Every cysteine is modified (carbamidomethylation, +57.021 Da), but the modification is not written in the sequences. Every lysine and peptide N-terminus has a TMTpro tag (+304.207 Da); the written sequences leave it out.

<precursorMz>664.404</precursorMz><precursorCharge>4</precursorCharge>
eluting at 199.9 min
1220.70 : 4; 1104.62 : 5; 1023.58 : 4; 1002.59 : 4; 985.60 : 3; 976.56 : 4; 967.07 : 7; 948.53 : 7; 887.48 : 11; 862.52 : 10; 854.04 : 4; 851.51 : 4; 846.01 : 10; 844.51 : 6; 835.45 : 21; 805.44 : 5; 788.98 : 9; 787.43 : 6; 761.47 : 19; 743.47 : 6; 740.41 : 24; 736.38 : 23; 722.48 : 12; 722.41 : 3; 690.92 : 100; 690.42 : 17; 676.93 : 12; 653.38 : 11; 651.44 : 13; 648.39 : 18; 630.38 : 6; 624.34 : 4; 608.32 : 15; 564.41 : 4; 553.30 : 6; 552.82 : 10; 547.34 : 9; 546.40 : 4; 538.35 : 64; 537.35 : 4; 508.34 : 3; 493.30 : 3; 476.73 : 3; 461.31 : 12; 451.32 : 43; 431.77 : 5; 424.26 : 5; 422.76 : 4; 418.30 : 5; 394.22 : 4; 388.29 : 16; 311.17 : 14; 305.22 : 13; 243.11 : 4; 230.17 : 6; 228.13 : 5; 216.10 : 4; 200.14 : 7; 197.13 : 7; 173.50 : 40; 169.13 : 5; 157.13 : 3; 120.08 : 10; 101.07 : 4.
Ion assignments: b7++ 690.92 | y2 538.35 | y1 451.32 | b4 736.38 | b5 835.45 | b3 608.32 | internal PVN 311.17 | cleaved tag 305.22 | y3 651.44 | y4 722.48 | b10++ 846.01 | b9++ 788.98 | b12++ 967.07 | internal QV-CO 200.14 | b6 948.53 | internal PV 197.13 | internal PVNLE 553.30 | internal QV 228.13 | internal PV-CO 169.13 | internal PVNL 424.26 | internal IK 546.40 | imm. Q 101.07 | b13++ 1002.59 | internal PVNLEA 624.34 | y5 851.51 | y10++ 854.04 | b2 493.30
Possible peptides:
* STDQVIKPVNLEALSK [0.99]
Modifications: only the fixed ones | Calculated mass: 2653.5836 Da | Cleavages seen: 13 of 15 | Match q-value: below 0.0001 | Precursor neutral mass: 2653.587 Da | Order taken from the database: S1-T2, P8-V9
Another precursor seems to contribute: LETLTNQFSDSK, 3+, precursor 664.37. Ions: b2 547.34 | b3 648.39 | y3 653.38 | y4 740.41 | b4 761.47 | b5 862.52 | y5 887.48 | b6 976.56 | b7 1104.62

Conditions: Source species: Mus musculus. The digest was prepared with trypsin. Note that the data were acquired on Orbitrap Fusion with HCD fragmentation.